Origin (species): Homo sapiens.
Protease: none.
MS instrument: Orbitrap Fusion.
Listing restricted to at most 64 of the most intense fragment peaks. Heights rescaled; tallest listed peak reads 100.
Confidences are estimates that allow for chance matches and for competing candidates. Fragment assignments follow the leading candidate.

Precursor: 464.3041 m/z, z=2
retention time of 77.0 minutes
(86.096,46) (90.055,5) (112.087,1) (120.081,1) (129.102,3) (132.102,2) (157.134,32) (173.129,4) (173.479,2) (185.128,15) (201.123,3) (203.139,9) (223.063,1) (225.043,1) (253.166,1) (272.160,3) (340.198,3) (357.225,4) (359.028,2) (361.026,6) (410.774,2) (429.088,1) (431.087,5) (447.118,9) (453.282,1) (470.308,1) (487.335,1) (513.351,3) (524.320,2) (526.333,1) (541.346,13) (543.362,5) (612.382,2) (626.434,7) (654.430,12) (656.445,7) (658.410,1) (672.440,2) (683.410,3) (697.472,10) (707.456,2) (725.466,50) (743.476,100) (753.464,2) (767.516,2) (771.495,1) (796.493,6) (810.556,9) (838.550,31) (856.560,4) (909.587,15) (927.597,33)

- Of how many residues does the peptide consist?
  The peptide is 9 residues long.

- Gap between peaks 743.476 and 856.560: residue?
  The distance between the peaks is 113.084, which fits the residue mass of leucine or isoleucine (L/I), 113.084.

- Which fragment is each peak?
  90.055 y1 +A | 203.139 y2 +L | 543.362 y5 +RLA | 656.445 y6 +L | 743.476 y7 +S | 856.560 y8 +L | 185.128 b2 +AL | 272.160 b3 +S | 541.346 b5 +LR | 654.430 b6 +L | 725.466 b7 +A | 838.550 b8 +L | 526.333 y5-NH3 | 524.320 b5-NH3 | 707.456 b7-H2O | 410.774 b8-H2O++ | 157.134 a2 | 513.351 a5 | 626.434 a6 | 697.472 a7 | 810.556 a8 | 927.597 precursor | 173.129 internal-LS-CO | 201.123 internal-LS | 357.225 internal-SLR | 470.308 internal-LSLR | 86.096 imm L/I | 112.087 imm R-NH3

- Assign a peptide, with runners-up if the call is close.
  1. ALSLRLALA (prob. 99%)

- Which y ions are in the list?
  y1, y2, y5, y6, y7 and y8.

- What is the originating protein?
  von Willebrand factor A domain-containing protein 1 (VWA1, Q6PCB0), residues 10 to 18.